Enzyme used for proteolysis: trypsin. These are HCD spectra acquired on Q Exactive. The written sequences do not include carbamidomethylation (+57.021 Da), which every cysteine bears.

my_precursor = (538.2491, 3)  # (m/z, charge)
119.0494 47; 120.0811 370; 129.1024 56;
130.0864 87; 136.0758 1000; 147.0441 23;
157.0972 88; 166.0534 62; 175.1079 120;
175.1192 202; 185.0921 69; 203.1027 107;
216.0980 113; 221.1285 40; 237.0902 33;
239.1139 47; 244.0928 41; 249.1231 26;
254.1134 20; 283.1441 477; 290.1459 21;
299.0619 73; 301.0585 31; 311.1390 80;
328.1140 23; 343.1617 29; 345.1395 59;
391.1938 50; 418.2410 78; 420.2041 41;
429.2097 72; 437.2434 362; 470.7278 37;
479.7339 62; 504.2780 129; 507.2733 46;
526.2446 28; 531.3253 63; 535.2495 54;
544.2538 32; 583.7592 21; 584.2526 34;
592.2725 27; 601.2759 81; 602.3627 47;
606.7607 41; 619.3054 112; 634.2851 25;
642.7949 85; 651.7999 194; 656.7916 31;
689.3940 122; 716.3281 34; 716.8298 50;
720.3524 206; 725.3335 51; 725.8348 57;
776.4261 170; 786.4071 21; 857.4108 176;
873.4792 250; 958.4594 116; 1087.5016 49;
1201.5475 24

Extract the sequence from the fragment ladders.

For the precursor at m/z 538.2491 in charge state 3+, the neutral mass is 1611.725 Da.

y ladder, starting at 19.018 for water plus a proton, read from the C-terminus:
y1 175.1192: +156.1014 = R
y2 290.1459: +115.0267 = D
y3 391.1938: +101.0479 = T
y4 504.2780: +113.0842 = L/I
y5 619.3054: +115.0274 = D
y6 720.3524: +101.0470 = T
y7 857.4108: +137.0584 = H
y8 958.4594: +101.0486 = T
y9 1087.5016: +129.0422 = E
y10 1201.5475: +114.0459 = N
Interval from the last y ion to the full peptide (MH+): 411.19 = a gap of unknown composition

Reading, N- to C-terminus: [gap 411.19]NETHTDLTDR (unresolved stretches are given as masses). Any L could be I.

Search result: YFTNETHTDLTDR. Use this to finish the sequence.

- YFT: calculated 411.179, observed 411.19
Peptide mass: 1611.717 Da (calculated).

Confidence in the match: high
Ions assigned: 120.0811 (Imm-F); 136.0758 (Imm-Y); 175.1192 (y1); 216.0980 (internal TN); 221.1285 (internal FT-CO); 239.1139 (internal TH); 244.0928 (internal NE); 249.1231 (internal FT); 283.1441 (a2); 290.1459 (y2); 311.1390 (b2); 345.1395 (internal TNE); 391.1938 (y3); 420.2041 (y7-H2O++); 429.2097 (y7++); 470.7278 (y8-H2O++); 479.7339 (y8++); 504.2780 (y4); 535.2495 (y9-H2O++); 544.2538 (y9++); 592.2725 (y10-H2O++); 601.2759 (y10++); 619.3054 (y5); 642.7949 (y11-H2O++); 651.7999 (y11++); 716.3281 (y12-H2O++); 716.8298 (y12-H2O++ isotope); 720.3524 (y6); 725.3335 (y12++); 725.8348 (y12++ isotope); 857.4108 (y7); 958.4594 (y8); 1087.5016 (y9); 1201.5475 (y10)